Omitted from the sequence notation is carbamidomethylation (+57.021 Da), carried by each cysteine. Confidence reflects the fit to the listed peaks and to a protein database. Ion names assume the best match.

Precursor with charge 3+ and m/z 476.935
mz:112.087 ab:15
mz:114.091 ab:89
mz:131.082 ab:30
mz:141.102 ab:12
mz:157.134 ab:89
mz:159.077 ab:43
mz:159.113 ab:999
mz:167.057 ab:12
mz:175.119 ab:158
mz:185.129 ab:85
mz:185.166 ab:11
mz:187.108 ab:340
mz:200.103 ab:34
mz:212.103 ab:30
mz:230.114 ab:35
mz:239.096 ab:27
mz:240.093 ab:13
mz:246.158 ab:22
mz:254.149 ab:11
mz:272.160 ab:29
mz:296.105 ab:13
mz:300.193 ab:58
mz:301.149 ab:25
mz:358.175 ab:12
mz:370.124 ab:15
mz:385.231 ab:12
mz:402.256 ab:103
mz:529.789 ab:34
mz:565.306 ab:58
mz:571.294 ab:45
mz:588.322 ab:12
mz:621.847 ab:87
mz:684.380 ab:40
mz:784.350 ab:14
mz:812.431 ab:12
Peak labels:
112.087,Imm-R-NH3
131.082,internal AS-CO
157.134,internal LA-CO
159.077,internal AS
159.113,a2
175.119,y1
185.129,internal LA
187.108,b2
200.103,internal AQ
212.103,internal ASA-H2O
230.114,internal ASA
254.149,internal LAS-H2O
272.160,internal LAS
300.193,b3
301.149,internal ASAA
358.175,internal SAAQ
385.231,y3-NH3
402.256,y3
529.789,y10++
565.306,y11++
571.294,y5-NH3
588.322,y5
621.847,y12++
684.380,y6-NH3
812.431,y7-NH3
Sequence: SVLASAAQLADARR [highly likely]
Modifications: none
Elemental formula: C59H105N21O20
Monoisotopic mass: 1427.7845 Da
Intensity explained: 91%
Bonds covered: 6 of 13
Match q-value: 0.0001
Observed mass: 1427.783 Da

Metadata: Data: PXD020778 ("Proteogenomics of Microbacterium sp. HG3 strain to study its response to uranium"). The sample was sourced from Microbacterium sp. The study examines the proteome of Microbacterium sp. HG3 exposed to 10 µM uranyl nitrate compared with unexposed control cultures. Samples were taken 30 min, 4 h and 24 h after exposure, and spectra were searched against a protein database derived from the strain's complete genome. Recorded for this sample: strain: HG3. The digesting enzyme was trypsin. Measurements were performed with Q Exactive HF as the instrument.